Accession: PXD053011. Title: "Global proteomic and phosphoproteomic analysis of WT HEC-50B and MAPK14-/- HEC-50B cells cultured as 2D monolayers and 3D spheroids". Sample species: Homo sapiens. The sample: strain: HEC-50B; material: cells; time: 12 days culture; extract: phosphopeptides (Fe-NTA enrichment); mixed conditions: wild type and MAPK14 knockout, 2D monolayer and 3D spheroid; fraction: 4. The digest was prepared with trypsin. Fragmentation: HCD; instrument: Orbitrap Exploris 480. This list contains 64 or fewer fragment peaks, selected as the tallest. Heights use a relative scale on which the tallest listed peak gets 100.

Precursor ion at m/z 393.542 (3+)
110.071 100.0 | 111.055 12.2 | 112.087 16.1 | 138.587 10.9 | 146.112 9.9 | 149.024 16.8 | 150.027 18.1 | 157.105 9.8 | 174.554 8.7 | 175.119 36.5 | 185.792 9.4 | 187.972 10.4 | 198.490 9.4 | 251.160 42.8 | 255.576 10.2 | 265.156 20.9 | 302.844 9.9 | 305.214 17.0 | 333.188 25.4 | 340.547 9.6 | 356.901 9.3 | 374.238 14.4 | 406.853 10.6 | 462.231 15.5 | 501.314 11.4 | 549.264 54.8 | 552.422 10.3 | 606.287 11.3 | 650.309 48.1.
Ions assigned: immonium H 110.07; immonium R-NH3 112.09; y2 2+ 138.59; y1 175.12; b2 2+ 265.16; intact tag 305.21; y3 333.19; y4 462.23; a2 501.31; y5 549.26; y6 650.31
Sequence: (+304.21)-SHTSEGTR (prob. 0.99)
Modifications: a TMTpro tag on the N-terminus
Molecular formula: C41[13C]7H80N14[15N]2O18
Bond coverage: 6 of 7
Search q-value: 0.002
Source protein: Protein NDRG1 (NDRG1, Q92597)
Species: Homo sapiens